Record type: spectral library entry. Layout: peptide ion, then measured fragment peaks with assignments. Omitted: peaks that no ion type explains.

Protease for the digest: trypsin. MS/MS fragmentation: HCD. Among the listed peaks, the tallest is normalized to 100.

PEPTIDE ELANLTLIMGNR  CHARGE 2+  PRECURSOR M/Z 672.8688
175.12:34 <y(1)>; 186.09:32 <internal AN>; 215.14:96 <a(2)>; 225.12:30 <b(2)-H2O>; 243.14:34 <b(2)>
296.16:11 <b(3)-H2O>; 346.19:20 <y(3)>; 477.23:38 <y(4)>; 590.31:45 <y(5)>; 703.39:48 <y(6)>
804.44:100 <y(7)>; 917.53:30 <y(8)>; 1031.57:32 <y(9)>; 1102.61:38 <y(10)>
Probability correct: 0.99

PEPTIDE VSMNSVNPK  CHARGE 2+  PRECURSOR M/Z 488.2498
129.10:100 <y(1)-H2O>; 130.09:30 <y(1)-NH3>; 147.11:43 <y(1)>; 159.11:50 <a(2)>; 187.11:31 <b(2)>
244.17:50 <y(2)>; 358.21:26 <y(3)>; 479.25:49 <prec-H2O 2+>; 658.35:40 <y(6)>; 789.39:33 <y(7)>
876.43:31 <y(8)>
Probability correct: 0.99